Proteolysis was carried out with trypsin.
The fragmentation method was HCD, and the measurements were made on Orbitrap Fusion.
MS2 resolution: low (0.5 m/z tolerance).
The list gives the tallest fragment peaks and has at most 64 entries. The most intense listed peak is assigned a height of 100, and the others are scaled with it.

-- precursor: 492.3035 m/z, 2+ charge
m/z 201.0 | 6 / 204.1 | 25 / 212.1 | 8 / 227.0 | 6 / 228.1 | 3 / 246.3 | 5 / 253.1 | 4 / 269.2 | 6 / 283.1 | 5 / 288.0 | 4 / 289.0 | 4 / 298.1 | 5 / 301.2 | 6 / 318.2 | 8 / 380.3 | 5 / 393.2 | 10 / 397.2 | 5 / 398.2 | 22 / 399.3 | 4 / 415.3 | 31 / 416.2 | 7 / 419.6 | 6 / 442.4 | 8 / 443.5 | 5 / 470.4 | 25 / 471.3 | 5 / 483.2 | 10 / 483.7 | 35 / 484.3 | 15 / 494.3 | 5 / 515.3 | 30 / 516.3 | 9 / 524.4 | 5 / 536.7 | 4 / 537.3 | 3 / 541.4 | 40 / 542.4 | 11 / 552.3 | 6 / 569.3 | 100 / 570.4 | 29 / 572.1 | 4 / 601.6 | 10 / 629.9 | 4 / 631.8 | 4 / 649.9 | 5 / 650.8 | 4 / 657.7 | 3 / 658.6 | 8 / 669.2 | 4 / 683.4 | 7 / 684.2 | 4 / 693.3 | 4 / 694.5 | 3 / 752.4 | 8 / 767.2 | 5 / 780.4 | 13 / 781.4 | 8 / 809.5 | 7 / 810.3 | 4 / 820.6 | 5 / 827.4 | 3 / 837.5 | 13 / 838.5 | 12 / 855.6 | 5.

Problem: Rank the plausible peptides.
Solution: RITVVPNGK
Certainty: 99%

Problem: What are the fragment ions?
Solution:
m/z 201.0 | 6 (?) / 204.1 | 25 (y2) / 212.1 | 8 (?) / 227.0 | 6 (?) / 228.1 | 3 (?) / 246.3 | 5 (?) / 253.1 | 4 (b2-NH3) / 269.2 | 6 (?) / 283.1 | 5 (?) / 288.0 | 4 (?) / 289.0 | 4 (?) / 298.1 | 5 (?) / 301.2 | 6 (y3-NH3) / 318.2 | 8 (y3) / 380.3 | 5 (?) / 393.2 | 10 (?) / 397.2 | 5 (y4-H2O) / 398.2 | 22 (y4-NH3) / 399.3 | 4 (y4-NH3 M+1) / 415.3 | 31 (y4) / 416.2 | 7 (y4 M+1) / 419.6 | 6 (?) / 442.4 | 8 (?) / 443.5 | 5 (?) / 470.4 | 25 (b4) / 471.3 | 5 (b4 M+1) / 483.2 | 10 (?) / 483.7 | 35 (precursor-H2O(2+)) / 484.3 | 15 (?) / 494.3 | 5 (?) / 515.3 | 30 (?) / 516.3 | 9 (?) / 524.4 | 5 (?) / 536.7 | 4 (?) / 537.3 | 3 (?) / 541.4 | 40 (a5) / 542.4 | 11 (?) / 552.3 | 6 (b5-NH3) / 569.3 | 100 (b5) / 570.4 | 29 (b5 M+1) / 572.1 | 4 (?) / 601.6 | 10 (?) / 629.9 | 4 (?) / 631.8 | 4 (?) / 649.9 | 5 (?) / 650.8 | 4 (?) / 657.7 | 3 (?) / 658.6 | 8 (?) / 669.2 | 4 (?) / 683.4 | 7 (?) / 684.2 | 4 (?) / 693.3 | 4 (?) / 694.5 | 3 (?) / 752.4 | 8 (?) / 767.2 | 5 (?) / 780.4 | 13 (b7) / 781.4 | 8 (b7 M+1) / 809.5 | 7 (?) / 810.3 | 4 (?) / 820.6 | 5 (?) / 827.4 | 3 (y8) / 837.5 | 13 (b8) / 838.5 | 12 (?) / 855.6 | 5 (?).

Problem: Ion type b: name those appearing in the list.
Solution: b4, b5, b7 and b8.

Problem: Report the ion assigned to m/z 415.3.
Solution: The peak at m/z 415.3 is y4: the last 4 residues (PNGK), charge 1+.

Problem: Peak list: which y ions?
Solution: y2, y3, y4 and y8.

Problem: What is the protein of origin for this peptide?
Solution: Nucleolar GTP-binding protein 1 (At1g50920, Q9C6I8), residues 8 to 16 (other genes whose proteins hold it: 1).